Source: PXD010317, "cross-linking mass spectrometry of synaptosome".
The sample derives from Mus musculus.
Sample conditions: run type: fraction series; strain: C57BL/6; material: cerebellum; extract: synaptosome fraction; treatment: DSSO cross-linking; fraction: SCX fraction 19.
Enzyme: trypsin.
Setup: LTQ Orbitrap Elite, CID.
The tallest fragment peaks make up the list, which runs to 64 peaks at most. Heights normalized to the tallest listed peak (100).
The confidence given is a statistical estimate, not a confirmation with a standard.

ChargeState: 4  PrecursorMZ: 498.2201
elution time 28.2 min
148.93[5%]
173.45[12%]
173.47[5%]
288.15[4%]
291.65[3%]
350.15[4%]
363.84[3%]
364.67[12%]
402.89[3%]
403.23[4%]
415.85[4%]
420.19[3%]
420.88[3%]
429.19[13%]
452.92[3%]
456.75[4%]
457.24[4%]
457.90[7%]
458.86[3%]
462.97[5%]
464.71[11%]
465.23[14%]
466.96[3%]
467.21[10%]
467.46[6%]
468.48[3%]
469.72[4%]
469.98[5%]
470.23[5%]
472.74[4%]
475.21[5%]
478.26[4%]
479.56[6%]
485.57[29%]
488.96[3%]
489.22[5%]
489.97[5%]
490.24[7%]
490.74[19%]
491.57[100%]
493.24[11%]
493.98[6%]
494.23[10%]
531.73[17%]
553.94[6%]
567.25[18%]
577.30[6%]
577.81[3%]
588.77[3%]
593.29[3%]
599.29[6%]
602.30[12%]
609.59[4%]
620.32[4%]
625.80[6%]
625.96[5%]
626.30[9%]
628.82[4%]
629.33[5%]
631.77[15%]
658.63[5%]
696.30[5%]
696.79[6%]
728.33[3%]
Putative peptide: AREGGGAEEAEDEGGDRER (very likely, 90%)
Formula: C75H120N28O36
Monoisotopic mass: 1988.8420 Da
Precursor error: +4.7 ppm
Intensity explained: 22%
Bond coverage: 6 of 18
Taxon: Mus musculus
Peak annotations: y4 2+ at 288.15; y8 2+ at 467.21; y9 2+ at 531.73; y10 2+ at 567.25; y11 2+ at 631.77; y12 2+ at 696.30; b7 at 599.29; b8 at 728.33; b8 2+ at 364.67; b9 2+ at 429.19; b10 2+ at 464.71; b9-H2O 2+ at 420.19